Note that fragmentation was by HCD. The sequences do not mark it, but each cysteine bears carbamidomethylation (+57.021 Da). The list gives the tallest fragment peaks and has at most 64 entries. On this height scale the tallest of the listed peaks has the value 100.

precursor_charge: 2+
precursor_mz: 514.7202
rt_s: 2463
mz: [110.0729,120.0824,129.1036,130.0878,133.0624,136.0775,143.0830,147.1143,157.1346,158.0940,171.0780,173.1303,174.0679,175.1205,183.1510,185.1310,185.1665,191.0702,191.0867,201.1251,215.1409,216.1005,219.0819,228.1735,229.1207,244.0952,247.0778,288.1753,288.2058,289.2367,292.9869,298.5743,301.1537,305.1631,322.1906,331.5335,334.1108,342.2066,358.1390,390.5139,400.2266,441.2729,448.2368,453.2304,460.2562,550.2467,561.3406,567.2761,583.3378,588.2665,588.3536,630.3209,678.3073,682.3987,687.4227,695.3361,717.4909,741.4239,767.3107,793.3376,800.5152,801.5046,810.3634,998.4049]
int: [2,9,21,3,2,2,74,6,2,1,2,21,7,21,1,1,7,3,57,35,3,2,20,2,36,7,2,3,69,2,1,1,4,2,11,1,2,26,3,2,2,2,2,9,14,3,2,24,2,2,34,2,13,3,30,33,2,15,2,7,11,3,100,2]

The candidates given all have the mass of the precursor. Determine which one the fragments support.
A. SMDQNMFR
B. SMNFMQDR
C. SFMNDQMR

A, i.e. SMDQNMFR.

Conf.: 99%
Identified fragments:
175.1205	y1
322.1906	y2
453.2304	y3
567.2761	y4
695.3361	y5
810.3634	y6
219.0819	b2
334.1108	b3
158.0940	y1-NH3
305.1631	y2-NH3
550.2467	y4-NH3
678.3073	y5-NH3
793.3376	y6-NH3
191.0867	a2
358.1390	internal DQN
120.0824	Imm-F